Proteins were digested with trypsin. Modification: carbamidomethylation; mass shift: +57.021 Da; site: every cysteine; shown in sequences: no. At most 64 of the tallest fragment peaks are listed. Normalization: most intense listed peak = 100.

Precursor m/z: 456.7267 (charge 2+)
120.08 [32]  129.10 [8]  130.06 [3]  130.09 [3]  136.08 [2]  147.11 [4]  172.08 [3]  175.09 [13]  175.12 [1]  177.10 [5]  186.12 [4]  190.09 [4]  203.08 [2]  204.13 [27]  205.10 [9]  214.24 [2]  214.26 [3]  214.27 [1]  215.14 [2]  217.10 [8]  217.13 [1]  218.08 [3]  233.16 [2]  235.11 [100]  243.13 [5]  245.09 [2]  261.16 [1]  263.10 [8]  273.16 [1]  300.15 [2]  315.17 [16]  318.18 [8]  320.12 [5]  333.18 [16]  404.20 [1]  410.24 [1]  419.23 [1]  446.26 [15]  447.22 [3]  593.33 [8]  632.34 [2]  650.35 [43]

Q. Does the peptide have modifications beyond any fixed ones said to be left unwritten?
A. The answer is no.

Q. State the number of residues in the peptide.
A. It has 8 residues.

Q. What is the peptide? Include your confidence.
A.
#1 DFGFLEGK (confidence 99%)

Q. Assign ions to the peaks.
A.
imm(F)	120.08
y1-H2O	129.10
y1-NH3	130.09
y1	147.11
int FG-CO	177.10
y2-H2O	186.12
y2	204.13
int FG	205.10
int LE-CO	215.14
int FL-CO	233.16
a2	235.11
int LE	243.13
b2-H2O	245.09
int FL	261.16
b2	263.10
int LEG	300.15
y3-H2O	315.17
int GFL	318.18
b3	320.12
y3	333.18
y4	446.26
int GFLE	447.22
y5	593.33
y6-H2O	632.34
y6	650.35

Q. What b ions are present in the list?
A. b2 and b3.